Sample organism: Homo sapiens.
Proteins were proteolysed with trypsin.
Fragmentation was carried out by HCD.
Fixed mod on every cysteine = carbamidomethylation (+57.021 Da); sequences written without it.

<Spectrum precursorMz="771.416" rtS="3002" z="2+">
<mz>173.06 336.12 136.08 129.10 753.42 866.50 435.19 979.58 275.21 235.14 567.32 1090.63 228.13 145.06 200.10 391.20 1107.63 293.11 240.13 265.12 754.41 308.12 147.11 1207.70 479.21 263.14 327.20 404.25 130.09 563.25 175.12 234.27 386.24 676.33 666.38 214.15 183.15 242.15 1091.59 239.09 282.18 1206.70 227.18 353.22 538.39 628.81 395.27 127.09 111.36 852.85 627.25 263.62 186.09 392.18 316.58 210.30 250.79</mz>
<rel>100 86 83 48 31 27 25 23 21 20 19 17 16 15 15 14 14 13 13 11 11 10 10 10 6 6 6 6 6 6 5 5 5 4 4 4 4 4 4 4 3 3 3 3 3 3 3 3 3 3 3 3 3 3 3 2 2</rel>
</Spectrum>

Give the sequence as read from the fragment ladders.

Taking the precursor at m/z 771.416 with its charge of 2+, we get a neutral mass of 1540.817 Da.

In the y series, reading runs from the C-terminus and begins at water plus a proton (19.018):
y1 147.11: +128.09 = K
y2 275.21: +128.10 = K
y3 404.25: +129.04 = E
y4 567.32: +163.07 = Y
y5 666.38: +99.06 = V
y6 753.42: +87.04 = S
y7 866.50: +113.08 = L/I
y8 979.58: +113.08 = L/I
y10 1206.70: +227.12 = maybe A + R, or L/I + N, or Q + V; order not shown
Delta (MH+ - last y): 335.12 = an open gap

Take a proton (1.007) as the start and read the b series from the N-terminus:
b(n) 173.06: +172.05 = maybe D + G; order not shown
b(n) 336.12: +163.06 = Y
b(n) 435.19: +99.07 = V
b(n) 563.25: +128.06 = Q
b(n) 676.33: +113.08 = L/I

These singly charged ions give only part of the sequence: <gap 172.05>YVQLLSVYEKK. Each L may be isoleucine.

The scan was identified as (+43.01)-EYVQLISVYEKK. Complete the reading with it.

172.05: (+43.01)-E, 172.048 by calculation
The peptide's calculated mass is 1540.814 Da.

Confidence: 99%
Fragment matches:
b1	173.06
b2	336.12
immonium Y	136.08
y1-H2O	129.10
y6	753.42
y7	866.50
b3	435.19
y8	979.58
y2	275.21
internal YV-CO	235.14
y4	567.32
internal VQ	228.13
a1	145.06
internal YVQ	391.20
internal YE	293.11
internal YE-CO	265.12
a2	308.12
y1	147.11
internal SVYE	479.21
internal YV	263.14
y3	404.25
y1-NH3	130.09
b4	563.25
y3-H2O	386.24
b5	676.33
y5	666.38
internal QL-CO	214.15
internal QL	242.15
y10	1206.70
internal LI	227.18
internal VYE	392.18